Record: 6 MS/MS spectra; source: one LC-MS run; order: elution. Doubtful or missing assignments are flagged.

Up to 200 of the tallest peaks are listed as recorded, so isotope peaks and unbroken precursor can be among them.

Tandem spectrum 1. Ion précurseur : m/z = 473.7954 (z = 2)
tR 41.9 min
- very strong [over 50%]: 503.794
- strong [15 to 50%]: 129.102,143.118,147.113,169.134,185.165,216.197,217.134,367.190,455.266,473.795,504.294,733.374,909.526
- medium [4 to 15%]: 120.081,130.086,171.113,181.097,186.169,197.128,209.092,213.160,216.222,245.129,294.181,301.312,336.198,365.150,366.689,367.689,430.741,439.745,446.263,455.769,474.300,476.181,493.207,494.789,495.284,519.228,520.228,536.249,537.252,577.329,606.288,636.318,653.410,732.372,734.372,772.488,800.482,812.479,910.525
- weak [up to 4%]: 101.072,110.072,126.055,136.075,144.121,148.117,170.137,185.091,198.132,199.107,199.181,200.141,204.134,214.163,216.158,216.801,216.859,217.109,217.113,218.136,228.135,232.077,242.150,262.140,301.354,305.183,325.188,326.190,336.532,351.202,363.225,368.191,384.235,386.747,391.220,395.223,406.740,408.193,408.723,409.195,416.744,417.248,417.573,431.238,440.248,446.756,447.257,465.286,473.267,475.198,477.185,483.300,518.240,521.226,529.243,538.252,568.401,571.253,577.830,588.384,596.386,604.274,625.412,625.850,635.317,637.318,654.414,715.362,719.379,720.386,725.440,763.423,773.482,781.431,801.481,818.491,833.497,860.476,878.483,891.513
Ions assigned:
473.80  precursor 2+
129.10  y1-H2O
147.11  y1
130.09  y1-NH3
120.08  F immonium
474.30  precursor 2+ isotope
653.41  b6
772.49  a7
800.48  b7
294.18  y2
351.20  y3
801.48  b7 isotope
384.24  b3
465.29  precursor-NH3 2+
596.39  b5
654.41  b6 isotope
228.14  b2
833.50  y7
148.12  y1 isotope
625.41  a6
483.30  b4
200.14  a2
Rank 1: LNRVLGFK
P(correct): 0.90
Intensity explained: 16%
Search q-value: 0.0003
Species: Mus musculus
Order not fixed by the main ion series: none

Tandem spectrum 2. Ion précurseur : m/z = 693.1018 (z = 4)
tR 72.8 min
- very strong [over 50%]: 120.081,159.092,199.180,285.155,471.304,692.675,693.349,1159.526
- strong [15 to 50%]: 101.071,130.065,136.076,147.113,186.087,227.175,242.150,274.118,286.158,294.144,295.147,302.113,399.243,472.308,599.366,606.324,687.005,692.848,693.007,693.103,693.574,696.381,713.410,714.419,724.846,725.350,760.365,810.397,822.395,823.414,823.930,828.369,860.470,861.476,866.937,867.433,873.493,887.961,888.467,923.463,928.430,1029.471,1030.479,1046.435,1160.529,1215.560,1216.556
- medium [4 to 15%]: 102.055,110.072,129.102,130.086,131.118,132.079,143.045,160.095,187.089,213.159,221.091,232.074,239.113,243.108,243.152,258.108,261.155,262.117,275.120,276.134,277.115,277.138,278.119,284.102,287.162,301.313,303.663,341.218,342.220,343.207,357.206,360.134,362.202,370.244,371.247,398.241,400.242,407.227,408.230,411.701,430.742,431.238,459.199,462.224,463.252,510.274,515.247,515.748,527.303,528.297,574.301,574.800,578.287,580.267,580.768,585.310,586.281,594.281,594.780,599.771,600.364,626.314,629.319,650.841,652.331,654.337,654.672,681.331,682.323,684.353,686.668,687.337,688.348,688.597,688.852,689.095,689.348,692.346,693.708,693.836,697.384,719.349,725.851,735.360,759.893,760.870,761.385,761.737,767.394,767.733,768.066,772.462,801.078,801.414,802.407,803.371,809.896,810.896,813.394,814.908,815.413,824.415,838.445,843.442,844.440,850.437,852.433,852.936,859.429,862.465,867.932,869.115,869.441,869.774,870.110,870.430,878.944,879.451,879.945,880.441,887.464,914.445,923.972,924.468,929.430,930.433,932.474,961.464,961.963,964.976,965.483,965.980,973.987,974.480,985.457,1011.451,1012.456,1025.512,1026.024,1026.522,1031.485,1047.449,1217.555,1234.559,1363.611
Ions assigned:
693.35  precursor 4+ 2nd isotope
120.08  F immonium
692.85  precursor 4+
693.10  precursor 4+ isotope
136.08  Y immonium
606.32  y5
866.94  b15 2+
867.43  b15 2+ isotope
822.40  y7
923.46  b16 2+
147.11  y1
101.07  Q immonium
295.15  y5-NH3 2+
688.85  precursor-NH3 4+ isotope
923.97  b16 2+ isotope
767.73  y20 3+ isotope
129.10  y1-H2O
411.70  y7 2+
735.36  y6
688.60  precursor-NH3 4+
924.47  b16 2+ 2nd isotope
768.07  y20 3+ 2nd isotope
1025.51  y18 2+
869.12  y23 3+
867.93  b15 2+ 2nd isotope
965.48  b17-NH3 2+
130.09  y1-NH3
110.07  H immonium
578.29  b15 3+
462.22  y8 2+
801.41  y21 3+ isotope
221.09  b2
719.35  b6
973.99  b17 2+
767.39  y20 3+
303.66  y5 2+
102.06  E immonium
838.45  y14 2+
801.08  y21 3+
965.98  b17-NH3 2+ isotope
802.41  b14 2+
964.98  b17-H2O 2+
Rank 1: YGFTHLSTGELLRQELTSESERSK isolated at M+1
P(correct): 0.90
Intensity explained: 23%
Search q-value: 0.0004
Species: Mus musculus
Order not fixed by the main ion series: H5-L6, S7-E10, L11-Q14, S20-S23

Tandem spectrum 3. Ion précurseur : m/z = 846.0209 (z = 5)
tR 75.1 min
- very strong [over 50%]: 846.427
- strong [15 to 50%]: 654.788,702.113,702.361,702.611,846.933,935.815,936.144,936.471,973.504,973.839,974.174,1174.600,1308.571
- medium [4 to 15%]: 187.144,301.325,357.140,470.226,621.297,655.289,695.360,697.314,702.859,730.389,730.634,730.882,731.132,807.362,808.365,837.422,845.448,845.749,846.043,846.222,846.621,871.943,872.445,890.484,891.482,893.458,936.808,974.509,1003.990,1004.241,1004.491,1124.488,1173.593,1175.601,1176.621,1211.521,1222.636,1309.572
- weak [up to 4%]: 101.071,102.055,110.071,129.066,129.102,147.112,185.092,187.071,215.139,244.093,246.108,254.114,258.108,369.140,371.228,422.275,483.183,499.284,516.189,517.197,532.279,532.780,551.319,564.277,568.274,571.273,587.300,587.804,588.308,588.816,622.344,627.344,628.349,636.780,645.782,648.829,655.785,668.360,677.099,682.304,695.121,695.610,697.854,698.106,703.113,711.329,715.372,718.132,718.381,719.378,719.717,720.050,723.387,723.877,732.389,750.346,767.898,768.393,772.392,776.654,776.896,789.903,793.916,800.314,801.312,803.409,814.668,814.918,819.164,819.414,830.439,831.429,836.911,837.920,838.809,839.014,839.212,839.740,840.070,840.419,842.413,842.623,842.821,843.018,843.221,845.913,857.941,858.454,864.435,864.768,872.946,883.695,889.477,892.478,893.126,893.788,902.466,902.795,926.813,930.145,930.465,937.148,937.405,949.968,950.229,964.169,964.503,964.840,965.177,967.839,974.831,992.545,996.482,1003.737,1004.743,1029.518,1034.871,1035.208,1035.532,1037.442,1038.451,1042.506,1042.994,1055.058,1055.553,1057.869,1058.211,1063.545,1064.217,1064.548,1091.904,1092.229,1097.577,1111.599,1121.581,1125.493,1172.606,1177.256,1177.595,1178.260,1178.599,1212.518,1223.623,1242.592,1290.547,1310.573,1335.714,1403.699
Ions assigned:
973.84  b26 3+ isotope
936.14  b25 3+ isotope
935.82  b25 3+
936.47  b25 3+ 2nd isotope
974.17  b26 3+ 2nd isotope
973.50  b26 3+
654.79  y13 2+
1308.57  y13
807.36  y8
655.29  y13 2+ isotope
974.51  b26 3+ 3rd isotope
936.81  b25 3+ 3rd isotope
1309.57  y13 isotope
872.45  b16 2+ isotope
871.94  b16 2+
187.14  a2
621.30  y6
808.37  y8 isotope
697.31  b6
1211.52  y12
893.46  b24 3+ isotope
1124.49  y11
147.11  y1
244.09  internal-GEG
872.95  b16 2+ 2nd isotope
1035.21  b28 3+ isotope
1037.44  y10
215.14  b2
1177.60  y33 3+ isotope
645.78  y13-H2O 2+
655.79  y13 2+ 2nd isotope
842.82  precursor-NH3 5+ isotope
843.02  precursor-NH3 5+ 2nd isotope
893.79  b24 3+ 2nd isotope
1212.52  y12 isotope
893.13  b24 3+
803.41  b15 2+
711.33  y14 2+
1310.57  y13 2nd isotope
842.62  precursor-NH3 5+
750.35  y7
1042.51  b19 2+
129.10  y1-H2O
1125.49  y11 isotope
843.22  precursor-NH3 5+ 3rd isotope
842.41  precursor-H2O 5+
101.07  Q immonium
1034.87  b28 3+
102.06  E immonium
767.90  b14 2+
1038.45  y10 isotope
1242.59  y23 2+
564.28  y5
1290.55  y13-H2O
110.07  H immonium
1097.58  b30 3+
1177.26  y33 3+
768.39  b14 2+ isotope
483.18  internal-TDHE
568.27  b5
Rank 1: TLTDHEPSGIVRVEAHPEN(deam)NRPIIQIPSSTEGEGSGSWK
P(correct): 0.70
Other contenders: TLTDHEPSGIVRVEAHPENN(deam)RPIIQIPSSTEGEGSGSWK 0.15

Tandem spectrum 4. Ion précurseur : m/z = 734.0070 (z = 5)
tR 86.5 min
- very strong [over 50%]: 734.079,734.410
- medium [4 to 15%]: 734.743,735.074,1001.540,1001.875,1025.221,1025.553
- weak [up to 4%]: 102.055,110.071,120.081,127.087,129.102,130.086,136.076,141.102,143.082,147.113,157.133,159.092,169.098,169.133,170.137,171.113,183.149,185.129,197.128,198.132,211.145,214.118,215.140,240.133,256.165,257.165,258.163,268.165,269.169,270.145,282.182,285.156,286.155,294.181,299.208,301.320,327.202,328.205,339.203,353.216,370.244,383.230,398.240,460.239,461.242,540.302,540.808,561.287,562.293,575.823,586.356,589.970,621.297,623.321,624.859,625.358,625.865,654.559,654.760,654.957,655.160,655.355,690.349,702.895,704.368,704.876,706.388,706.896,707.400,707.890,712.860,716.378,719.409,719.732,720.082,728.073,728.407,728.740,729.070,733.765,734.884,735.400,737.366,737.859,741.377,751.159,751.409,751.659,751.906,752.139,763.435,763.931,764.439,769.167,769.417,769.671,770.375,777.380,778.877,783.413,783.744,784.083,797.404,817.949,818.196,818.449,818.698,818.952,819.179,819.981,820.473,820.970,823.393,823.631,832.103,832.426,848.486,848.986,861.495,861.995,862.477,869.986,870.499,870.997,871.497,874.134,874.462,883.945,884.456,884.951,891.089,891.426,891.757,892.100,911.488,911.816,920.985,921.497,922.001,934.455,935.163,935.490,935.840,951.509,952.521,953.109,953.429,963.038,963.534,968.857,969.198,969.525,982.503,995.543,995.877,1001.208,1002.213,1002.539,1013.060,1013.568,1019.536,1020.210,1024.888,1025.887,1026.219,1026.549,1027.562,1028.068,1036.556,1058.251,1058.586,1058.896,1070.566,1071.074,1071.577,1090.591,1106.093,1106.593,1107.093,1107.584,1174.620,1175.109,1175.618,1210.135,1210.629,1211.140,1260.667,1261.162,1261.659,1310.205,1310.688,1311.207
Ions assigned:
1001.54  y30 3+ isotope
1001.88  y30 3+ 2nd isotope
1025.22  y31 3+ isotope
1025.55  y31 3+ 2nd isotope
1001.21  y30 3+
268.17  internal-APV
327.20  b4
1025.89  y31 3+ 3rd isotope
1002.21  y30 3+ 3rd isotope
1024.89  y31 3+
256.17  b3
285.16  internal-AAAA
185.13  b2
1027.56  b32 3+
214.12  internal-AAA
763.93  b17 2+
1106.59  y22 2+ isotope
398.24  b5
147.11  y1
370.24  a5
1071.07  y21 2+ isotope
129.10  y1-H2O
1174.62  y23 2+
719.41  b16-H2O 2+
1106.09  y22 2+
935.49  y28 3+ isotope
157.13  a2
969.53  y29 3+ 2nd isotope
783.74  y23 3+ isotope
1070.57  y21 2+
969.20  y29 3+ isotope
911.82  y27 3+ isotope
1260.67  y25 2+
1013.57  y20 2+ isotope
1261.16  y25 2+ isotope
1210.63  y24 2+ isotope
299.21  a4
1071.58  y21 2+ 2nd isotope
282.18  internal-AIP
1107.09  y22 2+ 2nd isotope
339.20  internal-AAPV
968.86  y29 3+
110.07  H immonium
1261.66  y25 2+ 2nd isotope
130.09  y1-NH3
102.06  E immonium
784.08  y23 3+ 2nd isotope
783.41  y23 3+
383.23  internal-PTAI
1211.14  y24 2+ 2nd isotope
911.49  y27 3+
269.17  internal-APV isotope
764.44  b17 2+ isotope
1013.06  y20 2+
586.36  y6
270.15  internal-APT
328.21  b4 isotope
1310.21  y26 2+
707.89  y14 2+
935.16  y28 3+
1210.14  y24 2+
240.13  internal-AAP
Rank 1: LAAAAPVAPTAIVTAHADAIPTVEATAARRSN(deam)GLPATK
P(correct): 0.60

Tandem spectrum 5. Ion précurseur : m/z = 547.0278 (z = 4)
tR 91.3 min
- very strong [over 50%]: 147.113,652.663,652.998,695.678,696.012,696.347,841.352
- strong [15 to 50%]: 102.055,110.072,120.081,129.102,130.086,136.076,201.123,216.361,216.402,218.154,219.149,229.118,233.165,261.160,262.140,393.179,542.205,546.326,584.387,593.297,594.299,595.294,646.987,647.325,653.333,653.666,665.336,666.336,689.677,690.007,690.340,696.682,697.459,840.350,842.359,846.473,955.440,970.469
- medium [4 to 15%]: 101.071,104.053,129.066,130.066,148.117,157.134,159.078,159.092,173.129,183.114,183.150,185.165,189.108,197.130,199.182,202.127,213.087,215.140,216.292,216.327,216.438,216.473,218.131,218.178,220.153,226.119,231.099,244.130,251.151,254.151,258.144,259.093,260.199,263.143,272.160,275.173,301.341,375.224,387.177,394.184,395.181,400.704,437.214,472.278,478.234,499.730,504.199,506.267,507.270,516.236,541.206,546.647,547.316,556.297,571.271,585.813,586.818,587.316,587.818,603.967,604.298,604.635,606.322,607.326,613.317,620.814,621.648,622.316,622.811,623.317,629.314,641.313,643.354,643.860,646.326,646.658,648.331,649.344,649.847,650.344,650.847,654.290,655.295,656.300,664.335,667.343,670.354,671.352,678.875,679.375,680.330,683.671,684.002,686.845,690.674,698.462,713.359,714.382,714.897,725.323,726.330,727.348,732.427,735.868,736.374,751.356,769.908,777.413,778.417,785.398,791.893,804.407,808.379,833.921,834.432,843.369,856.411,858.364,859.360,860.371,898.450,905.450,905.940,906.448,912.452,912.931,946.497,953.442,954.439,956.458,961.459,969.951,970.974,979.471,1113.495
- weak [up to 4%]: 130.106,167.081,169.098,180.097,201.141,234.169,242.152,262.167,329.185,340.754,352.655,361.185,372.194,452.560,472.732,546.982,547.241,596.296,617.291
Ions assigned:
695.68  y17 3+
696.01  y17 3+ isotope
653.00  y16 3+ isotope
652.66  y16 3+
696.35  y17 3+ 2nd isotope
147.11  y1
262.14  y2
201.12  a2
129.10  y1-H2O
653.33  y16 3+ 2nd isotope
130.09  y1-NH3
110.07  H immonium
229.12  b2
102.06  E immonium
653.67  y16 3+ 3rd isotope
696.68  y17 3+ 3rd isotope
622.32  y10 2+
263.14  y2 isotope
604.30  b15 3+ isotope
478.23  y4
905.45  b15 2+
244.13  y2-H2O
686.85  y11 2+
603.97  b15 3+
202.13  a2 isotope
856.41  y14-NH3 2+
785.40  b13 2+
808.38  y13 2+
375.22  y3
670.35  b11 2+
613.32  y10-H2O 2+
148.12  y1 isotope
751.36  y12 2+
104.05  M immonium
272.16  a3
604.64  b15 3+ 2nd isotope
130.11  y1-H2O isotope
Rank 1: VEARINEEIERVMHCLDK isolated at M+1
P(correct): 0.99
Intensity explained: 34%
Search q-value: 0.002
Order not fixed by the main ion series: A3-I5, I9-R11, V12-M13

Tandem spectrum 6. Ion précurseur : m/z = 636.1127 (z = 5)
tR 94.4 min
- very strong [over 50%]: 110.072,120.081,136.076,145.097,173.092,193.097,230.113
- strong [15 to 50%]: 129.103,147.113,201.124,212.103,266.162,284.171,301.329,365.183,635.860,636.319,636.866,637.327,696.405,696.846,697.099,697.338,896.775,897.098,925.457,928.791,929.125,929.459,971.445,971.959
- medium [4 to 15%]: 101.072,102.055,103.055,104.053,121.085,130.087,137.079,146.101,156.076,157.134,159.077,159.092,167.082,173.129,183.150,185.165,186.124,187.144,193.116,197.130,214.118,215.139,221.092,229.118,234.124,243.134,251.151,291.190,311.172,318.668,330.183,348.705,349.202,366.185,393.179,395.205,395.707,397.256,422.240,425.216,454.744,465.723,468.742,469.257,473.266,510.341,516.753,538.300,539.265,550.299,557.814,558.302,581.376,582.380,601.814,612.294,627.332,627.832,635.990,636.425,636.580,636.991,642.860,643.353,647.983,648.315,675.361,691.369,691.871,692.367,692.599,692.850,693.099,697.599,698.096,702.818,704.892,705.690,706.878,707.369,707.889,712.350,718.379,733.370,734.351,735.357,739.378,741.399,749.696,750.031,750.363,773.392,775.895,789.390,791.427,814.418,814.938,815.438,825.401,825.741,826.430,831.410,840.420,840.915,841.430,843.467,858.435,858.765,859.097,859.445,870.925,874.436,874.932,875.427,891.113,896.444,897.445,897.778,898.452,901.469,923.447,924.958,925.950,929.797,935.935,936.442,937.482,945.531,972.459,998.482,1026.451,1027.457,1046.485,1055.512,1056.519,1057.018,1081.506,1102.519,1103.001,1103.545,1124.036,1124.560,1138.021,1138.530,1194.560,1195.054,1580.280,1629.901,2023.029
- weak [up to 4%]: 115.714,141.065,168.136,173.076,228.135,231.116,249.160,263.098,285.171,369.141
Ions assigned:
145.10  a2
120.08  F immonium
173.09  b2
136.08  Y immonium
193.10  internal-GY-CO
230.11  b3
110.07  H immonium
284.17  y2
212.10  b3-H2O
929.13  y24 3+ isotope
696.41  y6
365.18  a4
896.78  y23 3+ isotope
147.11  y1
971.96  b17-NH3 2+
928.79  y24 3+
266.16  y2-H2O
925.46  y16 2+ isotope
129.10  y1-H2O
929.46  y24 3+ 2nd isotope
896.44  y23 3+
581.38  y5
972.46  b17-NH3 2+ isotope
924.96  y16 2+
858.77  y22 3+ isotope
397.26  y3
104.05  M immonium
929.80  y24 3+ 3rd isotope
874.93  y15 2+ isotope
859.10  y22 3+ 2nd isotope
874.44  y15 2+
858.44  y22 3+
425.22  internal-PNVN
130.09  y1-NH3
998.48  y17 2+
825.74  y21 3+ isotope
221.09  internal-GY
750.03  y19 3+ isotope
311.17  internal-PNV
675.36  internal-PNVNIH
749.70  y19 3+
510.34  y4
582.38  y5 isotope
825.40  y21 3+
1055.51  y18 2+
393.18  b4
538.30  internal-PNVNI
251.15  internal-IH
750.36  y19 3+ 2nd isotope
422.24  y7 2+
366.19  a4 isotope
214.12  internal-NV
159.09  W immonium
1124.04  y19 2+
875.43  y15 2+ 2nd isotope
137.08  Y immonium isotope
121.09  F immonium isotope
146.10  a2 isotope
186.12  internal-NV-CO
843.47  y7
291.19  y5 2+
348.71  y6 2+
228.14  internal-NI
231.12  b3 isotope
Rank 1: TAGYPNVNIHNFTTSWRDGMAFN(deam)ALIHK
P(correct): 0.99
Intensity explained: 51%
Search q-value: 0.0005
Species: Mus musculus
Order not fixed by the main ion series: T1-A2, N8-I9, T14-A21

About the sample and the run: Origin (species): Mus musculus. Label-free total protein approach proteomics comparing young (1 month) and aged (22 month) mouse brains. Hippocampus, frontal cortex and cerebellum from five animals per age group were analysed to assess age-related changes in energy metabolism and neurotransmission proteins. Sample details: strain: C57BL/10J; extract: SDS lysate, MED FASP LysC and trypsin digest. The peptides come from proteins digested with trypsin. Data were collected with HCD fragmentation on Q Exactive HF.